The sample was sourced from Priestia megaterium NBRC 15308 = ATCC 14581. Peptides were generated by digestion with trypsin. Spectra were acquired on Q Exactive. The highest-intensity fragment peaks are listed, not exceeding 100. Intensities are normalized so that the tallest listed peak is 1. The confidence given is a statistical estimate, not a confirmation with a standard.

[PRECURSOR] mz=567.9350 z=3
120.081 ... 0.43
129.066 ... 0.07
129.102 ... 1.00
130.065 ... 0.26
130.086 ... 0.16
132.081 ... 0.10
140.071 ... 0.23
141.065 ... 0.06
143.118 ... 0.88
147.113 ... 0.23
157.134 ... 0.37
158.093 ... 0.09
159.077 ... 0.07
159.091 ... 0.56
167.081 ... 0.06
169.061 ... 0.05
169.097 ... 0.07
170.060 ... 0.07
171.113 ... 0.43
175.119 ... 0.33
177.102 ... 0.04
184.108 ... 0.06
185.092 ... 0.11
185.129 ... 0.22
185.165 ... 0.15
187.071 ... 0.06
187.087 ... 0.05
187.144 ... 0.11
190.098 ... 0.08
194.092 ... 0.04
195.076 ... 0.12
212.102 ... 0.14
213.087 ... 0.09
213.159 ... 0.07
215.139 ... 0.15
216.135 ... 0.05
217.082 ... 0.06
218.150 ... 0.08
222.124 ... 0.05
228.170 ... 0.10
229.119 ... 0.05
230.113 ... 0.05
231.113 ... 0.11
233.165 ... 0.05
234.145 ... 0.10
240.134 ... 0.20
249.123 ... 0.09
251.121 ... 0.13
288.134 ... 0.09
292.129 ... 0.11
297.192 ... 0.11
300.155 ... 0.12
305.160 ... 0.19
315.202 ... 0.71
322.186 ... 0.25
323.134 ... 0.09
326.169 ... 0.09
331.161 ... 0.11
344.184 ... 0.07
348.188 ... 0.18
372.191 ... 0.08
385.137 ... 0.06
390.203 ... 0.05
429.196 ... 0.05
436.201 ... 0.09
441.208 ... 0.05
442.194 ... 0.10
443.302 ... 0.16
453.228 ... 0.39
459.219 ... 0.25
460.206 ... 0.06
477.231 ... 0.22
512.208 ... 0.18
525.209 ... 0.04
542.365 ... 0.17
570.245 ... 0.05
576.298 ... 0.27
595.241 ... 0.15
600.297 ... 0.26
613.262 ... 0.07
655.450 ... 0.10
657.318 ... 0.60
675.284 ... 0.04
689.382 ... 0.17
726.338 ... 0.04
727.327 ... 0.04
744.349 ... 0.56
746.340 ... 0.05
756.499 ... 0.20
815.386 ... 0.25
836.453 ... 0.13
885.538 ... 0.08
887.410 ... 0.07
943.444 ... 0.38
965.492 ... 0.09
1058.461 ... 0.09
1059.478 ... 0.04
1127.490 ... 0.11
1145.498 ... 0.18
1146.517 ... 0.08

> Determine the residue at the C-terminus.
Arginine, written R.

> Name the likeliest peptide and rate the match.
IADEKSDGAASGFMFR - near certain, 99%

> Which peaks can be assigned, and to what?
175.119: y1, 322.186: y2, 453.228: y3, 600.297: y4, 657.318: y5, 744.349: y6, 815.386: y7, 943.444: y9, 1058.461: y10, 1145.498: y11, 185.129: b2, 300.155: b3, 429.196: b4, 887.410: b9, 158.093: y1-NH3, 305.160: y2-NH3, 436.201: y3-NH3, 726.338: y6-H2O, 727.327: y6-NH3, 1127.490: y11-H2O, 157.134: a2, 212.102: int(AAS-H2O), 230.113: int(AAS), 292.129: int(SGF), 331.161: int(KSD), 460.206: int(DEKS), 120.081: F immonium
Probable second peptide in the scan: AVEFLVENSK (2+), giving 147.113: y1, 171.113: b2, 234.145: y2, 348.188: y3, 477.231: y4, 576.298: y5, 689.382: y6, 836.453: y7, 965.492: y8